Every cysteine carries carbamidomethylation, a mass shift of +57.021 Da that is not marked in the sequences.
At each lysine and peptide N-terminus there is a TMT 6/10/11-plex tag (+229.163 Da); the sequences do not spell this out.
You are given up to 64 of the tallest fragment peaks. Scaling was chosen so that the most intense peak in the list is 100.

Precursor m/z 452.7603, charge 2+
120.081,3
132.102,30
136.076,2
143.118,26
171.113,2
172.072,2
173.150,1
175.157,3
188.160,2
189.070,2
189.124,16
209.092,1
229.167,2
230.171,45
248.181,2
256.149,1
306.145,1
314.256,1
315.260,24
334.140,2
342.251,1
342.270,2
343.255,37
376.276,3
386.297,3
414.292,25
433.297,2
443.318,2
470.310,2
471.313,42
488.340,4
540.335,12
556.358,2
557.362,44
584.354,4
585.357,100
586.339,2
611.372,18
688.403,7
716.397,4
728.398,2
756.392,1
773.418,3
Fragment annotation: {"y1 +L": 132.102, "y2 +G": 189.124, "b1 +I": 343.255, "b2 +A": 414.292, "b3 +G": 471.313, "b4 +N": 585.357, "b5 +M": 716.397, "b6 +G": 773.418, "y2-18": 171.113, "b6-17": 756.392, "a1": 315.260, "a2": 386.297, "a3": 443.318, "a4": 557.362, "a5": 688.403, "GN internal": 172.072, "MG internal": 189.070, "whole tag": 230.171}
Assignment: IAGNMGL
Chance of being right: 0.98
Modifications: only the fixed ones
Formula: C36[13C]4H70N9[15N]O11S
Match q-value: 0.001
Species: Mus musculus
Measured neutral mass: 903.506 Da

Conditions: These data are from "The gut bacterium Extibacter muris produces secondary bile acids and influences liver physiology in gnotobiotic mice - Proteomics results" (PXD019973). The specimen is from Mus musculus. The sample: material: liver. Proteins were digested with trypsin. For these measurements the instrument was Q Exactive HF.